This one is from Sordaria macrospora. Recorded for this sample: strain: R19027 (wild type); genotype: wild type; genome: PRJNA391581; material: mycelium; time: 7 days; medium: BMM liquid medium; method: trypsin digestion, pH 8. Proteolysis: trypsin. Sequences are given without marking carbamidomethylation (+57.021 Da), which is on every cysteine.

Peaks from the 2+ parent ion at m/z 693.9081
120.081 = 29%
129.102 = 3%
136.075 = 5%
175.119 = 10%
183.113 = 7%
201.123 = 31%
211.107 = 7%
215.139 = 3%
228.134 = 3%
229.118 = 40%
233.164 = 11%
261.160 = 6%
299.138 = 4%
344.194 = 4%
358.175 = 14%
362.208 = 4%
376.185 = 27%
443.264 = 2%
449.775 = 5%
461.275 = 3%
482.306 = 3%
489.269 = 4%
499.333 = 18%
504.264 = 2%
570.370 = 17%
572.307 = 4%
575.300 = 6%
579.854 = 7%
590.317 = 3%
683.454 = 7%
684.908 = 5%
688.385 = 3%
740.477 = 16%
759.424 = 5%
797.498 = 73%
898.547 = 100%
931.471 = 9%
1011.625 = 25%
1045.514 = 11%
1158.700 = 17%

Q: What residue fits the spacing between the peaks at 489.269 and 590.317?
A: Taking the difference yields 101.048, in agreement with threonine (T), residue mass 101.048.

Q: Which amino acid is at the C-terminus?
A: R = arginine.

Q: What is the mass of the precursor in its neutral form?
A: First m/z − 1.00728, then × 2: 1385.802 Da.

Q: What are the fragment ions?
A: {"120.081": "immonium F", "175.119": "y1+", "201.123": "a2+", "211.107": "b2-H2O+", "215.139": "int LT", "228.134": "int GGL", "229.118": "b2+", "233.164": "int FL-CO", "261.160": "int FL", "344.194": "int FLT-H2O", "358.175": "b3-H2O+", "362.208": "int FLT", "376.185": "b3+", "449.775": "y9++", "461.275": "a4+", "482.306": "y4-NH3+", "489.269": "b4+", "499.333": "y4+", "570.370": "y5+", "572.307": "b5-H2O+", "579.854": "y11++", "590.317": "b5+", "683.454": "y6+", "684.908": "parent-H2O++", "740.477": "y7+", "797.498": "y8+", "898.547": "y9+", "1011.625": "y10+", "1158.700": "y11+"}

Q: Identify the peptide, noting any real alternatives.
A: EVFLTGGLAPVKR [firm]

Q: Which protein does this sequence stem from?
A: AB hydrolase-1 domain-containing protein (SMACR_00373, A0A8S8ZJ94), residues 193 to 205.

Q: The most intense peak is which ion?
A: The peak at m/z 898.547 comes from y9+, that is, the last 9 residues (TGGLAPVKR), charge 1+.

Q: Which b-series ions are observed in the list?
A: b2, b3, b4 and b5.

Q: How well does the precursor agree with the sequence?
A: We calculate m/z 693.9088, so the error is -1.0 ppm.